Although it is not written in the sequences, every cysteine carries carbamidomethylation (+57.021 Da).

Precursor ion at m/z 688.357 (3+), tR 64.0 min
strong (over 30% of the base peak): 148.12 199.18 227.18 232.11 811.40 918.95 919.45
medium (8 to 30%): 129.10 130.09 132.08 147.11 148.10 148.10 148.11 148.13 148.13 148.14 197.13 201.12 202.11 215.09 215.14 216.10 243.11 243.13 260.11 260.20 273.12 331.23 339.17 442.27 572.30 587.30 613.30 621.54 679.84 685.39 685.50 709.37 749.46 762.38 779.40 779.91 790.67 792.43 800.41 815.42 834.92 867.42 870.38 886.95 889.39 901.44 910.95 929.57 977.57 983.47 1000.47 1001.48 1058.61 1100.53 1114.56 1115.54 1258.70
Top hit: LLSQGM[Oxidation]TEEEEDKLLALK
Confidence in the match: 99%
Modifications: oxidation on M6
Elemental formula: C88H151N21O33S
Bond coverage: 9 of 17
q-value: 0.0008
Fragment matches: 147.11 -> y1 | 260.20 -> y2 | 331.23 -> y3 | 685.50 -> y6 | 929.57 -> y8 | 1058.61 -> y9 | 709.37 -> y12^2 | 811.40 -> y14^2 | 918.95 -> y16^2 | 227.18 -> b2 | 442.27 -> b4 | 129.10 -> y1-H2O | 130.09 -> y1-NH3 | 779.40 -> y14-CH4SO^2 | 886.95 -> y16-CH4SO^2 | 199.18 -> a2 | 273.12 -> internal SQG | 779.91 -> y14-CH4SO^2 M+1 | 919.45 -> y16^2 M+1

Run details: The origin of the sample is Homo sapiens. Recombinant Rab5a(Q79L, S84BrCO6K)-GTP incubated with VPS34 or complex II; crosslinked product excised from SDS-PAGE gel (~126 kDa), in-gel digested; LC-MS/MS on Orbitrap Fusion Lumos for crosslink identification. Digestion enzyme: trypsin. Measurements were performed with Orbitrap Fusion Lumos as the instrument.